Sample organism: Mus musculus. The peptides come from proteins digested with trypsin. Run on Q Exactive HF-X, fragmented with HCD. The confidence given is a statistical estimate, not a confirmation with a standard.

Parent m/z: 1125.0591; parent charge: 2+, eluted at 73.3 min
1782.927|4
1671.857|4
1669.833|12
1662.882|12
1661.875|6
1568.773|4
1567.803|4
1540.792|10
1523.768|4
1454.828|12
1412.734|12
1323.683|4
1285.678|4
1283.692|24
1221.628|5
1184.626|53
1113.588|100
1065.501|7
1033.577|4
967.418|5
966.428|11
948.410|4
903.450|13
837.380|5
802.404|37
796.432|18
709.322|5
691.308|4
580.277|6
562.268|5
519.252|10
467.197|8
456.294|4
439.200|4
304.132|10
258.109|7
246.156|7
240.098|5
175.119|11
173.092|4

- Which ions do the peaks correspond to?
  b2 = 173.092; y1 = 175.119; internal-EQ-H2O = 240.098; internal-EQ = 258.109; b3 = 304.132; a4 = 439.200; b4 = 467.197; y5 = 519.252; b5-H2O = 562.268; b5 = 580.277; b6-H2O = 691.308; b6 = 709.322; y8 = 802.404; b7 = 837.380; y9 = 903.450; b8-H2O = 948.410; b8 = 966.428; b9 = 1065.501; y11 = 1113.588; y12 = 1184.626; y13 = 1283.692; y14 = 1412.734; y15-NH3 = 1523.768; y15 = 1540.792; y16 = 1669.833; y17 = 1782.927

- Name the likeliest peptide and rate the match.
  TAMYLEQEVAPLTPSVGTGER
Estimated confidence: 99%

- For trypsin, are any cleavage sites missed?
  Missed cleavages: none.

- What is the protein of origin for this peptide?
  Zinc finger protein 106 (Znf106, O88466), residues 922 to 942 (not unique: other genes encoding it, 1).